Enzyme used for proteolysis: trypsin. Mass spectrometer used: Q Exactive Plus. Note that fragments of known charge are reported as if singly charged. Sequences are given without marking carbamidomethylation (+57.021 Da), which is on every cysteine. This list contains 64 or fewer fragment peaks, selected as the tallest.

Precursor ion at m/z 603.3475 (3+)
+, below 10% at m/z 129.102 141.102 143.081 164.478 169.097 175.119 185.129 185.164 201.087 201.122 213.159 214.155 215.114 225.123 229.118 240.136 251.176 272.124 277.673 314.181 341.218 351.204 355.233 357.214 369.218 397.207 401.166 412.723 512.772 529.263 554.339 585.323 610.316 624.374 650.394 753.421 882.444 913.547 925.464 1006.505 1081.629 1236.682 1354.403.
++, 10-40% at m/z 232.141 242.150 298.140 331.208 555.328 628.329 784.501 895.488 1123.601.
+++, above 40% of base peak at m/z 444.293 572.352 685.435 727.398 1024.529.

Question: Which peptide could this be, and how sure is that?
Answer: AAEEKVVPAEVIQIVGR (99%)

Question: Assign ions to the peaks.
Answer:
y1 175.119
y2 232.141
y3 331.208
y4 444.293
y5 572.352
y6 685.435
y7 784.501
y8 913.547
y10 1081.629
b2 143.081
b3 272.124
b4 401.166
b5 529.263
b6 628.329
b7 727.398
b9 895.488
b10 1024.529
b10^2+ 512.772
b11 1123.601
b12 1236.682
y2-NH3 215.114
y3-NH3 314.181
y5-NH3 555.328
b6-H2O 610.316
internal PA-CO 141.102
internal PA 169.097
internal VI-CO 185.164
internal AE 201.087
internal EV-CO 201.122
internal VI 213.159
internal IQ-CO 214.155
internal EV 229.118
internal IQ 242.150
internal PAE 298.140
internal VIQ 341.218
internal IQI 355.233
internal EKV 357.214
internal VPAE 397.207

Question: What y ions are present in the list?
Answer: y1, y2, y3, y4, y5, y6, y7, y8 and y10.